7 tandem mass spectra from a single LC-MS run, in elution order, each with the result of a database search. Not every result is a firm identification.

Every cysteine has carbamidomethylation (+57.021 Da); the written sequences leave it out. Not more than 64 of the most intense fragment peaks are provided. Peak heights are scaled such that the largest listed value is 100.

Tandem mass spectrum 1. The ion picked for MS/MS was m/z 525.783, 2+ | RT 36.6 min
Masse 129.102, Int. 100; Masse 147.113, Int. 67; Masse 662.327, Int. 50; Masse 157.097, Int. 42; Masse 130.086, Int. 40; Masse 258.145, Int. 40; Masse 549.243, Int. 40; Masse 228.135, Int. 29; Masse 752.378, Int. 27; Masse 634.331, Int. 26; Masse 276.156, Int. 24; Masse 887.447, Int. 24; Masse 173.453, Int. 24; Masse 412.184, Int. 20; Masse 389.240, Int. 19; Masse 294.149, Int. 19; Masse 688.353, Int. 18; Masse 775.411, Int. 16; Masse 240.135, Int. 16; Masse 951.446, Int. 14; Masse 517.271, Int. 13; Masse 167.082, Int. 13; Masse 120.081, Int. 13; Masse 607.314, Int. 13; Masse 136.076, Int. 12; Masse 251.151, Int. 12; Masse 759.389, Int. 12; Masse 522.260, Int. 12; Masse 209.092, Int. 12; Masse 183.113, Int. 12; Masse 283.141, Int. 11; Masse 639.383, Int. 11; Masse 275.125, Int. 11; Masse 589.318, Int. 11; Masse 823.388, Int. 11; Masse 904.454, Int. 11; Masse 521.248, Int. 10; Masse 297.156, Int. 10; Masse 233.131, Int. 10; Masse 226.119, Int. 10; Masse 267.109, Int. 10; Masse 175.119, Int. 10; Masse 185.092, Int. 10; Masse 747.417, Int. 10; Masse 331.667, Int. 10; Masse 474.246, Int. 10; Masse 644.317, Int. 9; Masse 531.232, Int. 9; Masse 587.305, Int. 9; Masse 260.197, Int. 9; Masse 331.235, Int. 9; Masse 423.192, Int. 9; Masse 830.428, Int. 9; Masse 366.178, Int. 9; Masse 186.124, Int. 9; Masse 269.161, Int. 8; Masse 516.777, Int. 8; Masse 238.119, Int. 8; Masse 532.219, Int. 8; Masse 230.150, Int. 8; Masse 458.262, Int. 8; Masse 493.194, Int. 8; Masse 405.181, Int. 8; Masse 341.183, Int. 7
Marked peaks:
y1 +K	147.113
y2 +E	276.156
y3 +I	389.240
y5 +HI	639.383
b2 +KN(-17.03)	226.119
b3 +A	297.156
b4 +D	412.184
b5 +H	549.243
b5^2+	275.125
b6 +I	662.327
b6^2+	331.667
b7 +I	775.411
b8 +E	904.454
y1-H2O	129.102
y1-NH3	130.086
y2-H2O	258.145
b2-NH3	209.092
b5-H2O	531.232
b5-NH3	532.219
b6-H2O	644.317
a3	269.161
a5	521.248
a6	634.331
a7	747.417
prec-H2O^2+	516.777
prec-NH3^2+	517.271
internal HI	251.151
internal DHI	366.178
Proposed peptides:
1. KN(-17.03)ADHIIEK (prob. 75%)
2. anything else (prob. 25%)

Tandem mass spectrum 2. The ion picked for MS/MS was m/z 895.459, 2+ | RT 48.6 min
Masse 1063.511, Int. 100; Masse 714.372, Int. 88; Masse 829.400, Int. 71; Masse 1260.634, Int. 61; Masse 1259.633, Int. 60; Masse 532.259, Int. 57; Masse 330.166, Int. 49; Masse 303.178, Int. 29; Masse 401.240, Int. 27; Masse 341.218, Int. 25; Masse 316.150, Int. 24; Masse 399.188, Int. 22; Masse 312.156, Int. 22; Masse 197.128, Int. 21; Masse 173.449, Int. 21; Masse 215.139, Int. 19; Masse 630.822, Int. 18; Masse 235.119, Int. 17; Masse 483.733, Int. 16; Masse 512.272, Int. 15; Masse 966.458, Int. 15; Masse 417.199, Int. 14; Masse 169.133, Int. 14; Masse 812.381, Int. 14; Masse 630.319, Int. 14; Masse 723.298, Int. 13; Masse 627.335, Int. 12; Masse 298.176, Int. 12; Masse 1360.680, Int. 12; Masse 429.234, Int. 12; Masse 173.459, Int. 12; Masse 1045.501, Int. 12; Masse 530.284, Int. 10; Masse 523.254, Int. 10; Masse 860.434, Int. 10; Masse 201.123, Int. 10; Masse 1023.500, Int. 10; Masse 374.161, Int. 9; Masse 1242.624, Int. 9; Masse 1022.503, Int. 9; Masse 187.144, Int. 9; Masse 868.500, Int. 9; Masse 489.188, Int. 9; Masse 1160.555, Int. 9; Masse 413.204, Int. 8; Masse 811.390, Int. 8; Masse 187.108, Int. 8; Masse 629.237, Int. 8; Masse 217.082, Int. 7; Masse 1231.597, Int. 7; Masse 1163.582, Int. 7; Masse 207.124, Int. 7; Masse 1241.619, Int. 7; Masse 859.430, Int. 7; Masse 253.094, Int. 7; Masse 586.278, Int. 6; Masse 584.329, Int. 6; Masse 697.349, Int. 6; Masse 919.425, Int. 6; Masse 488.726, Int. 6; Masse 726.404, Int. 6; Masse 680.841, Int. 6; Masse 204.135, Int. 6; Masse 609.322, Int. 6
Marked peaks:
y3 +PPK	341.218
y6 +GCR	714.372
y7 +N(+0.98)	829.400
y8 +H	966.458
y8^2+	483.733
y9 +P	1063.511
y9^2+	532.259
y11 +PV	1259.633
y11^2+	630.319
y12 +T	1360.680
y12^2+	680.841
b2 +IT	215.139
b3 +D	330.166
b4 +V	429.234
b5 +T	530.284
b6 +P	627.335
b7 +V	726.404
y6-NH3	697.349
b2-H2O	197.128
b3-H2O	312.156
b5-H2O	512.272
b6-H2O	609.322
a2	187.144
a4	401.240
internal VT	201.123
internal PH-CO	207.124
internal TD	217.082
internal PH	235.119
internal HN(+0.98)	253.094
internal VTP	298.176
internal TDV	316.150
internal GCR	374.161
internal DVTP	413.204
internal TDVT	417.199
internal N(+0.98)GCR	489.188
internal PHN(+0.98)GCR	723.298
y11^2+ 13C	630.822
y11 13C	1260.634
Proposed peptides:
1. ITDVTPVPHN(+0.98)GCRPPK at M+1 (prob. 90%)
Mods: deamidation on N10 | From protein: Small ribosomal subunit protein uS11 (rpsK, Q8RE42)

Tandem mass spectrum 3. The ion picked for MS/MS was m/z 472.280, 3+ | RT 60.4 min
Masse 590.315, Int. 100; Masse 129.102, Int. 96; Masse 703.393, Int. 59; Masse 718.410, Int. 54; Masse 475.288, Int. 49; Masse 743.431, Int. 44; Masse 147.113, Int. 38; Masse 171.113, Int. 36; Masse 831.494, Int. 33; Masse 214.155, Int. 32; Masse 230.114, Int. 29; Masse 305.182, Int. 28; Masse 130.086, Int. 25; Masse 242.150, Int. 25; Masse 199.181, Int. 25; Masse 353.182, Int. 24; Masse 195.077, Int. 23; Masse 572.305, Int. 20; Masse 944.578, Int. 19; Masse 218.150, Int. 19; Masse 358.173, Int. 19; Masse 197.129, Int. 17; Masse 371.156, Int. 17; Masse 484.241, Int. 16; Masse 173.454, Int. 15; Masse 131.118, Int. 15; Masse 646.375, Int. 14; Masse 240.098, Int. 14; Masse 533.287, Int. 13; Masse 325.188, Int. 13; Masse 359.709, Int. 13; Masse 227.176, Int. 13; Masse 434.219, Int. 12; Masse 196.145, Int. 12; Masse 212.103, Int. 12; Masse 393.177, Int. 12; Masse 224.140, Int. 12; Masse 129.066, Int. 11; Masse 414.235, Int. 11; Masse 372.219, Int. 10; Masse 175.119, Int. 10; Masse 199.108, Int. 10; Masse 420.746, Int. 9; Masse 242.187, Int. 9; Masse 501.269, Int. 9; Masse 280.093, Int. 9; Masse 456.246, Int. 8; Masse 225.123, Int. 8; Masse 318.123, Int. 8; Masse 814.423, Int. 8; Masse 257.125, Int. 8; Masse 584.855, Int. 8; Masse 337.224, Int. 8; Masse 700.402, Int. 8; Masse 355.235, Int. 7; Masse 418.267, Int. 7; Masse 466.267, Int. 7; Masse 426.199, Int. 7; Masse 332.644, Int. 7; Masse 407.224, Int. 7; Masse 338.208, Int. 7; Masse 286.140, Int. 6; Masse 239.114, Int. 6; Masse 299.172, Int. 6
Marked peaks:
y1 +K	147.113
y2 +A	218.150
y3 +S	305.182
y4 +L	418.267
y5 +G	475.288
y6 +N(+0.98)	590.315
y7 +K	718.410
y7^2+	359.709
y8 +I	831.494
y9 +I	944.578
b2 +TQ	230.114
b3 +Q	358.173
y1-H2O	129.102
y1-NH3	130.086
y6-H2O	572.305
y7-H2O	700.402
y11-NH3^2+	584.855
b2-H2O	212.103
internal N(+0.98)GL	286.140
internal QII	355.235
internal IKN(+0.98)G	414.235
Proposed peptides:
1. TQQIIIKN(+0.98)GLSAK (prob. 99%)
Mods: deamidation on N8 | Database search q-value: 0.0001 | From protein: MORN repeat protein (HMPREF0397_1393, D5RDV8)

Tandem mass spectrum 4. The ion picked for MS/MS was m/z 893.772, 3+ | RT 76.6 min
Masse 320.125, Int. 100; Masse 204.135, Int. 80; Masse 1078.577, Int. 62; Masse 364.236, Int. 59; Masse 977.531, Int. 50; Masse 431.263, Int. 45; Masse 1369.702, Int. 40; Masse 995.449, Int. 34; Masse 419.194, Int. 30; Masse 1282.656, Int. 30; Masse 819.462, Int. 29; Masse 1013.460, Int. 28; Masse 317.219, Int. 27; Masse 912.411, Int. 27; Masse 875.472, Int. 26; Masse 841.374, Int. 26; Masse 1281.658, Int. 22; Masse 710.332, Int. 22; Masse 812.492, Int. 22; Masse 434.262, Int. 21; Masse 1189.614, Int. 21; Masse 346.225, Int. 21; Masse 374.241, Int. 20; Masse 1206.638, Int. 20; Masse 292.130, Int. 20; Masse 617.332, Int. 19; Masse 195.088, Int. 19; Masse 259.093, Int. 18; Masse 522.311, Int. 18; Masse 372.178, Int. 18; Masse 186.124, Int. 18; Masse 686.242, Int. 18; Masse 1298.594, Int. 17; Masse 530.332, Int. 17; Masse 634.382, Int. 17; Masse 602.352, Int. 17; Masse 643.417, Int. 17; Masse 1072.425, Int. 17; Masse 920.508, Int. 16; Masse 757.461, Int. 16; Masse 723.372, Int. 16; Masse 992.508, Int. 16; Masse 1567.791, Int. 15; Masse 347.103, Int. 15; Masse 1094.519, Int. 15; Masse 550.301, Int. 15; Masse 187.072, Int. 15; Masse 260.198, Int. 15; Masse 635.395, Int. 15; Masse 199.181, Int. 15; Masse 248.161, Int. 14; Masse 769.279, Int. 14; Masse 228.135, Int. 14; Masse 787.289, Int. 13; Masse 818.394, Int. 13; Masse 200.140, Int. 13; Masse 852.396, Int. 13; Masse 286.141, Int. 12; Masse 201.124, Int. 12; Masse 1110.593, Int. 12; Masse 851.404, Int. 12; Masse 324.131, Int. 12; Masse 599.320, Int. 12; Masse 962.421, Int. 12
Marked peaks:
y2 +GK	204.135
y3 +I	317.219
y4 +N	431.263
y5 +V	530.332
y6 +L	643.417
y7 +N	757.461
y10 +SEH	1110.593
y12 +GN	1281.658
b3 +LIH	364.236
b5 +GE	550.301
b6 +C	710.332
b7 +M	841.374
b8 +A	912.411
b9 +T	1013.460
b12 +VGE	1298.594
y2-H2O	186.124
y11-H2O	1206.638
b3-H2O	346.225
b9-H2O	995.449
b10-H2O	1094.519
a2	199.181
internal VGE	286.141
internal HGE	324.131
internal GEC	347.103
y12 13C	1282.656
Proposed peptides:
1. LIHGECMATVGEVGNSEHNLVNIGK at M+1 (prob. 60%)
2. LIHGECMATVGEVGN(+0.98)SEHNLVNIGK (prob. 15%)
3. LIHGECMATVGEVGN(+0.98)SEHNLVNLGK (prob. 15%)

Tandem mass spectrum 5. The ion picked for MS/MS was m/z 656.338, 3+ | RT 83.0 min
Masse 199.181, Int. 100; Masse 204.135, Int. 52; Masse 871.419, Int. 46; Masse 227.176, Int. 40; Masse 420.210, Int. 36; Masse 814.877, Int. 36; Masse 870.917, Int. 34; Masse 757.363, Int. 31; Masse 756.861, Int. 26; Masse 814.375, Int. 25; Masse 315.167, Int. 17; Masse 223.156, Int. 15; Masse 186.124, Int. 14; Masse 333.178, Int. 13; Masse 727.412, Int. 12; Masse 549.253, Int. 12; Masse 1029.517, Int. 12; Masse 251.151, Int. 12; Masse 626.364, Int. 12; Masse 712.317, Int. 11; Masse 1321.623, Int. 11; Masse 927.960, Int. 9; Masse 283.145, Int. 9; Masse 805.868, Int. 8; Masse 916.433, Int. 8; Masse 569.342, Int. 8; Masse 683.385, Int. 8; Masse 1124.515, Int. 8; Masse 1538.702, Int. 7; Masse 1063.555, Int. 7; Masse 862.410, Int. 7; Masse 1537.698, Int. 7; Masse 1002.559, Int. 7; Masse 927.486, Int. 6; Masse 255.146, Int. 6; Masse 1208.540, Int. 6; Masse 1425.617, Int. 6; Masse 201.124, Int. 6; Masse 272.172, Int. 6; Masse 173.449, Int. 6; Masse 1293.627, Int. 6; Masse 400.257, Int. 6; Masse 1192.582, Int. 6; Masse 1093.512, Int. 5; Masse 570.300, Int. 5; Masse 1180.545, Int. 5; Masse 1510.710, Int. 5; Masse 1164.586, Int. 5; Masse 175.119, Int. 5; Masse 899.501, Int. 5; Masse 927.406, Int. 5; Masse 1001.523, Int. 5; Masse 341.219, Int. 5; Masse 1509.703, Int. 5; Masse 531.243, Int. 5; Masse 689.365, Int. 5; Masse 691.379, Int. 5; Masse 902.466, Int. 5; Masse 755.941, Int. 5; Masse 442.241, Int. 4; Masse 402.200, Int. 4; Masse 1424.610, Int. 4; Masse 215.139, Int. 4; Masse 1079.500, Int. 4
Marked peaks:
y2 +GK	204.135
y3 +E	333.178
y4 +S	420.210
y5 +E	549.253
y6 +Y	712.317
y8 +SQ	927.406
y13^2+	756.861
y14^2+ +N(+0.98)	814.375
y15^2+ +L	870.917
b2 +IL	227.176
y2-H2O	186.124
y3-H2O	315.167
y4-H2O	402.200
y5-H2O	531.243
y14-NH3^2+	805.868
y15-NH3^2+	862.410
a2	199.181
internal LN(+0.98)GR	442.241
y13^2+ 13C	757.363
y14^2+ 13C	814.877
y15^2+ 13C	871.419
Proposed peptides:
1. ILLN(+0.98)GRLQMSQYESEGK (prob. 98%)
Mods: deamidation on N4 | From protein: Single-stranded DNA-binding protein (ssb, Q8RE26)

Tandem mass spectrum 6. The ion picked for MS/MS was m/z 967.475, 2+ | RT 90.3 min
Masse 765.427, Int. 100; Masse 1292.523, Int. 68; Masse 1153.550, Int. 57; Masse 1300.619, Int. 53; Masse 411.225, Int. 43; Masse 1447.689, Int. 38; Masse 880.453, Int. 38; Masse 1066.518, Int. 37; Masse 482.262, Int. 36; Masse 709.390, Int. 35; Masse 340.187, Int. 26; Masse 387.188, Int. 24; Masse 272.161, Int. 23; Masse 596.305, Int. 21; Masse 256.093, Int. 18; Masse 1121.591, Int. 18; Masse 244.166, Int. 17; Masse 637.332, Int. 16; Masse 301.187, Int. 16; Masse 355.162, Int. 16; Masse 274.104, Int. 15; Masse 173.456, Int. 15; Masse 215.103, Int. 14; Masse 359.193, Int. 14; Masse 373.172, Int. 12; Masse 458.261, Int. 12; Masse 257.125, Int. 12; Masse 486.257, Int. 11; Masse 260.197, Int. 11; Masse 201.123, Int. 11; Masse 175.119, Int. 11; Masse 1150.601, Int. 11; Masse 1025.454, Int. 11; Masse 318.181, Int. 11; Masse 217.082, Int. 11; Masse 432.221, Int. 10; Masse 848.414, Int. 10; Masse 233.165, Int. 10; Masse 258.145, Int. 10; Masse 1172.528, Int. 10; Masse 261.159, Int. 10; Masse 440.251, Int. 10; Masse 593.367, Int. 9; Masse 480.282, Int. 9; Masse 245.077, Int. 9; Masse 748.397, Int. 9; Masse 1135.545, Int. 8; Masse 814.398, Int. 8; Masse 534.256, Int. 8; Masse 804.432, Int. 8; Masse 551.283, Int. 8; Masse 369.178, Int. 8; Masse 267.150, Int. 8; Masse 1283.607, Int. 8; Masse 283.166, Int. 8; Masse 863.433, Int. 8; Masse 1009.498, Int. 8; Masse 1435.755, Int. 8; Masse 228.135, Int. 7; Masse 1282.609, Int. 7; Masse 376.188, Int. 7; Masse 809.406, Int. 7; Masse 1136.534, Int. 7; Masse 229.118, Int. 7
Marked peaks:
y6	765.427
y7 +N(+0.98)	880.453
y8 +E	1009.498
y9 +G	1066.518
y10 +S	1153.550
y11 +F	1300.619
y12 +F	1447.689
y14^2+ +GL	809.406
b2 +VD	215.103
b4 +TG	373.172
b5 +L	486.257
y2-H2O	258.145
y6-NH3	748.397
y7-NH3	863.433
y10-H2O	1135.545
y10-NH3	1136.534
y11-H2O	1282.609
b4-H2O	355.162
a5	458.261
internal DTG-H2O	256.093
internal TGL	272.161
internal DTG	274.104
internal GLF	318.181
internal DTGL	387.188
y11-H2O 13C	1283.607
Proposed peptides:
1. VDTGLFFSGEN(+0.98)GYRIEK at M+1 (prob. 55%)
2. anything else (prob. 45%)

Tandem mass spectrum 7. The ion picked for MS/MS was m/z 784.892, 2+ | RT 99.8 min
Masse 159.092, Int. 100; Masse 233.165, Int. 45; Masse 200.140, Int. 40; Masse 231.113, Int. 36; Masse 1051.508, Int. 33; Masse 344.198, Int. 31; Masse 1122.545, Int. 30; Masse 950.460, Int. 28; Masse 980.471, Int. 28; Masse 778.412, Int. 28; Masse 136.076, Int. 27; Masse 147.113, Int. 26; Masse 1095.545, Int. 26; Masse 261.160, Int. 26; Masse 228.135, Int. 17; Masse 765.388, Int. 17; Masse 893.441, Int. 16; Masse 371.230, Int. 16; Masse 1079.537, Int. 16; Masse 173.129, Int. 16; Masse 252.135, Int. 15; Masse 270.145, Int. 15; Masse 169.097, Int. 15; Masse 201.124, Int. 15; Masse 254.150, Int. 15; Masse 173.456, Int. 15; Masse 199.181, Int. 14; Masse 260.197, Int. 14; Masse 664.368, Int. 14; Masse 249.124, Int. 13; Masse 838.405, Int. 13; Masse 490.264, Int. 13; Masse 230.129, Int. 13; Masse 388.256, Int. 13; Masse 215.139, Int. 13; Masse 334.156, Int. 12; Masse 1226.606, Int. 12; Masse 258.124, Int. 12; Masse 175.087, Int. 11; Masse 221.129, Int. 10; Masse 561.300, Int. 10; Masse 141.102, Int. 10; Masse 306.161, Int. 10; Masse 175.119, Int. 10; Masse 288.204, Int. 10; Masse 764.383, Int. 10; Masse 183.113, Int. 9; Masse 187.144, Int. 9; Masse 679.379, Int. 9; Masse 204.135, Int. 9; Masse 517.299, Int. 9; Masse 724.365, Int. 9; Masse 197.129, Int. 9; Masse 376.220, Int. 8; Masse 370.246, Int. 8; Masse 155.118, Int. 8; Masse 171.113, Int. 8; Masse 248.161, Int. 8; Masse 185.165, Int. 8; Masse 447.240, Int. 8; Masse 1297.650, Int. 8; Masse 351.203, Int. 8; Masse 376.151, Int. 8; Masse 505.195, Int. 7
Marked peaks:
y1 +K	147.113
y2 +L	260.197
y3 +Q	388.256
y4 +E	517.299
y5 +F	664.368
y6 +N	778.412
y7 +N(+0.98)	893.441
y8 +G	950.460
y9 +T	1051.508
y10 +A	1122.545
b2 +IF	261.160
b3 +W	447.240
y3-H2O	370.246
y3-NH3	371.230
a2	233.165
W immonium	159.092
Proposed peptides:
1. IFWATGN(+0.98)NFEQLK (prob. 90%)
2. IFWATGNN(+0.98)FEQLK (prob. 5%)
The peaks do not settle the modification site.
Mods: deamidation on N7 | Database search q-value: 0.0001 | From protein: UDP-N-acetylglucosamine--N-acetylmuramyl-(pentapeptide) pyrophosphoryl-undecaprenol N-acetylglucosamine transferase (murG, Q8R5N5)

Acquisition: organism=Fusobacterium nucleatum subsp. nucleatum ATCC 23726. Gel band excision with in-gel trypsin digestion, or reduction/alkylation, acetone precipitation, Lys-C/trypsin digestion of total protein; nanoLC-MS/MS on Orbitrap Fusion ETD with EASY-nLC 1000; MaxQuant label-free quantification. Sample details: strain: ATCC 23726; material: cells; genome: NZ_CP028109.1. Digested with trypsin. Instrument: Orbitrap Fusion (fragmentation by HCD).